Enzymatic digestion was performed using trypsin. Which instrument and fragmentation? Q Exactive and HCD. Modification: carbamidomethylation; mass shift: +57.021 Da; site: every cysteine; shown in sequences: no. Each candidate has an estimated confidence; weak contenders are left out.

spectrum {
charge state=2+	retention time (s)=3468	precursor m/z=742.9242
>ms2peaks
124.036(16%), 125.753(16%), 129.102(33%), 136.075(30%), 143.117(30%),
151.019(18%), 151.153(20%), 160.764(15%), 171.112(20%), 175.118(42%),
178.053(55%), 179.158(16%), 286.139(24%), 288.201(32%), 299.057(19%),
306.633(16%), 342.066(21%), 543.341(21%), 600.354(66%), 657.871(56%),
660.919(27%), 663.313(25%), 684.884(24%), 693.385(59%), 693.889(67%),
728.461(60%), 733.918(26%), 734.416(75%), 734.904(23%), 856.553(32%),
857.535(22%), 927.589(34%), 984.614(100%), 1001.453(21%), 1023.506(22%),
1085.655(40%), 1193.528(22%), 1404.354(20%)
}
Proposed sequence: VADNTGAKEVLVIR [99%]
Share of listed intensity explained: 64%
Bond coverage: 10 of 13
Neutral mass: 1483.834 Da
Order taken from the database: E9-V12
Labelled peaks: y9 984.614 | precursor-NH3²⁺ 734.416 | y13²⁺ isotope 693.889 | y11²⁺ 600.354 | y6 728.461 | y13²⁺ 693.385 | y12²⁺ 657.871 | y1 175.118 | y10 1085.655 | y8 927.589 | y2 288.201 | y7 856.553 | a2 143.117 | precursor-H2O²⁺ 733.918 | b3 286.139 | y13-NH3²⁺ 684.884 | y10²⁺ 543.341 | b2 171.112